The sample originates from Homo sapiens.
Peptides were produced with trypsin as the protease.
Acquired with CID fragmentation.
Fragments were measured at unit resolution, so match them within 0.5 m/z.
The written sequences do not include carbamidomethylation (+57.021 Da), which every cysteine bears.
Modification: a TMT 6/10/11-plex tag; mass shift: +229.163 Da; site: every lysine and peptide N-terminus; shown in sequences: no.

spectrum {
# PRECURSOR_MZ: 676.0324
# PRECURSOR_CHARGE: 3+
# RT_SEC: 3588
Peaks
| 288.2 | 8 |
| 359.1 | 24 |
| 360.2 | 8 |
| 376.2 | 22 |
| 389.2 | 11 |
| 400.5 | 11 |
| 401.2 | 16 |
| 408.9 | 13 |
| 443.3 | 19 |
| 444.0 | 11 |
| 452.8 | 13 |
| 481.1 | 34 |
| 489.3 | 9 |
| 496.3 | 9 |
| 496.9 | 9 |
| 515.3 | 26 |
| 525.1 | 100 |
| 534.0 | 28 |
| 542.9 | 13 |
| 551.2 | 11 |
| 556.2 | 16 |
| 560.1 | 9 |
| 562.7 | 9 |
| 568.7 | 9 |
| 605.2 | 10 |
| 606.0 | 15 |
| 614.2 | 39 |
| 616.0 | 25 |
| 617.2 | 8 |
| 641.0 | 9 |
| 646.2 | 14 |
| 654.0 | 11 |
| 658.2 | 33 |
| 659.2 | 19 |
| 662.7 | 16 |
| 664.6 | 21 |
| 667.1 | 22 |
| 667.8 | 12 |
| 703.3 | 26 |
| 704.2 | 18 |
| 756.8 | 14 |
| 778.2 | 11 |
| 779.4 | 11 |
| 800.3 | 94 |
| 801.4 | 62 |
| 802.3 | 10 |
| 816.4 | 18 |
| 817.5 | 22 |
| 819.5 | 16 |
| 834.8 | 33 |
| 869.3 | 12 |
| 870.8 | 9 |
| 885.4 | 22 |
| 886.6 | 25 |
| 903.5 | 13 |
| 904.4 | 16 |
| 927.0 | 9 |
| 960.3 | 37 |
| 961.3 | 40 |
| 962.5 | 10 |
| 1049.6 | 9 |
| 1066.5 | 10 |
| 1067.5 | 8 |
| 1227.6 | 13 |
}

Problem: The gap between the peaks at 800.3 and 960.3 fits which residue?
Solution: The observed gap, 160.0, agrees with the residue mass of cysteine (C) with carbamidomethylation, 160.0.

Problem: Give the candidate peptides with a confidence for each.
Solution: ALAAFLSYCPGMGVALR
Confidence in the match: high
Alternatives: none

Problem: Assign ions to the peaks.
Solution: y2 288.2; y3 359.1; y5 515.3; y6 646.2; y8 800.3; y9 960.3; y9(2+) 481.1; y10(2+) 562.7; y11(2+) 606.0; b4 556.2; b6 816.4; b7 903.5; b8 1066.5; b8(2+) 534.0; b9(2+) 614.2; b12(2+) 756.8; b14(2+) 834.8; b7-H2O 885.4; y12(2+) or b10(2+) 662.7; y7 or b5 703.3; y3+i 360.2; y8+i 801.4; b8+i 1067.5

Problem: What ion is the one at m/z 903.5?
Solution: Peak m/z 903.5 -> b7: the first 7 residues (ALAAFLS), charge 1+.

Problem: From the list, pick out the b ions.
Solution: b4, b6, b7, b8, b9, b12 and b14.

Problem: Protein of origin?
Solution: Sodium/potassium-transporting ATPase subunit alpha-1 (ATP1A1, P05023), residues 963 to 979 (other genes whose proteins hold it: 1).

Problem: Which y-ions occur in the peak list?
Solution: y2, y3, y5, y6, y8, y9, y10 and y11.